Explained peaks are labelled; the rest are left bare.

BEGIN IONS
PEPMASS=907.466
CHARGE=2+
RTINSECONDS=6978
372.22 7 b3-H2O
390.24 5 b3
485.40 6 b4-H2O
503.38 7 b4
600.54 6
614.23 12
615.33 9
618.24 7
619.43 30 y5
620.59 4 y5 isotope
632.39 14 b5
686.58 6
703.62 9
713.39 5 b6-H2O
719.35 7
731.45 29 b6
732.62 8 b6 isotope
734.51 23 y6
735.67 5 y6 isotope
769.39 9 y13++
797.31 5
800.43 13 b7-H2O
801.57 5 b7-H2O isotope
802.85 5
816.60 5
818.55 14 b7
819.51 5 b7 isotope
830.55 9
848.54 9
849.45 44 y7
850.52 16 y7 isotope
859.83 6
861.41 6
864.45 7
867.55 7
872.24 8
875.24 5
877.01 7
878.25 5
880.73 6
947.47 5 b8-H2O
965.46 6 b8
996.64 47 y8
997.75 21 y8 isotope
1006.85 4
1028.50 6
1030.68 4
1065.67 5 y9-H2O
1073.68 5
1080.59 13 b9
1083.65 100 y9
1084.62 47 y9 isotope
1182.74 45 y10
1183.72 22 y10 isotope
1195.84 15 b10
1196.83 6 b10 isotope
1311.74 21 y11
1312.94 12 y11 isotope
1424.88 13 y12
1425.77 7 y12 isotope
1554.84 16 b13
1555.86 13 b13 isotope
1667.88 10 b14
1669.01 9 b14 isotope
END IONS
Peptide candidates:
  EFILEVSFDDPYVLK [almost certain, 99%]
Modifications: none
Matched intensity: 80%
Source protein: Long intergenic non-protein coding RNA 954 (LINC00954, A0A8V0XAA5)
Position in protein: 440-454
Observed mass: 1812.917 Da
Order not shown by the fragments: E1-F2, P11-V13

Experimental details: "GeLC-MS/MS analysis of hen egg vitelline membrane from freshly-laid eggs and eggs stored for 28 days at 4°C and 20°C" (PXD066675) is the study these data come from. The specimen is from Gallus gallus. Recorded for this sample: strain: Lohmann Tradition laying hens; material: egg vitelline membrane; time: 28 days storage; treatment: storage at 20 °C. Peptides were produced with trypsin as the protease. The data come from LTQ Orbitrap Velos. Expect fragment mass errors of up to 0.5 m/z.